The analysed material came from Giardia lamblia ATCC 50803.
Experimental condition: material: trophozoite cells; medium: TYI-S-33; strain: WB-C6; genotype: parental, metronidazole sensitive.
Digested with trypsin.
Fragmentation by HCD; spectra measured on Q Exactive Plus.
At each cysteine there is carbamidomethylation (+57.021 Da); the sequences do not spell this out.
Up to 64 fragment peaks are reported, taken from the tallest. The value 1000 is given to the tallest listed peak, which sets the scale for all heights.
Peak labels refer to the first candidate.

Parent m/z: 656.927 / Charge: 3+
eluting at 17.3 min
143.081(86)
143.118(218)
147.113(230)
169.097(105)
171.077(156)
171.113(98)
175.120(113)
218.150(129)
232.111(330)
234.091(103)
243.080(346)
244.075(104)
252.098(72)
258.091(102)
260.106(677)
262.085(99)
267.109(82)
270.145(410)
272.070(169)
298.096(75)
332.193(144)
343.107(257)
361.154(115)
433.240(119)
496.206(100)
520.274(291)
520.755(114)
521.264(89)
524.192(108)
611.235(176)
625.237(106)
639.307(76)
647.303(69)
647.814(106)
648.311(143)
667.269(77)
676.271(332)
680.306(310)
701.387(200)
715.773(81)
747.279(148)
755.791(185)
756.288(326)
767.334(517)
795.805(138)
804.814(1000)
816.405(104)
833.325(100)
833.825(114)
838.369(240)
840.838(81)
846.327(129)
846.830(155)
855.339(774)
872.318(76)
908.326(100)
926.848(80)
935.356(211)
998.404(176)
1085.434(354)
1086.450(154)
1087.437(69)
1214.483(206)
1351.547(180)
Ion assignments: y1 at 147.113 | y2 at 218.150 | a2 at 232.111 | internal CT-CO at 234.091 | internal CT-H2O at 244.075 | internal PC at 258.091 | b2 at 260.106 | internal CT at 262.085 | internal HE at 267.109 | internal CH at 298.096 | y3 at 332.193 | b3 at 361.154 | y4 at 433.240 | y5 at 520.274 | internal PCHE at 524.192 | y12-H2O²⁺ at 667.269 | y12²⁺ at 676.271 | y6 at 680.306 | y13-H2O²⁺ at 747.279 | y13²⁺ at 756.288 | y7 at 767.334 | y14-H2O²⁺ at 795.805 | y14²⁺ at 804.814 | y8 at 838.369 | y15-H2O²⁺ at 846.327 | y15-NH3²⁺ at 846.830 | y15²⁺ at 855.339 | y16-NH3²⁺ at 926.848 | y16²⁺ at 935.356 | y9 at 998.404 | y10 at 1085.434 | y11 at 1214.483 | y12 at 1351.547
Proposed sequence: VCTPCHESCASCSTNAK
Assignment confidence: firm, 99%
Not ruled out: none found
Backbone bonds with an ion: 16 of 16; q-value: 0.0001; Precursor neutral mass: 1967.759 Da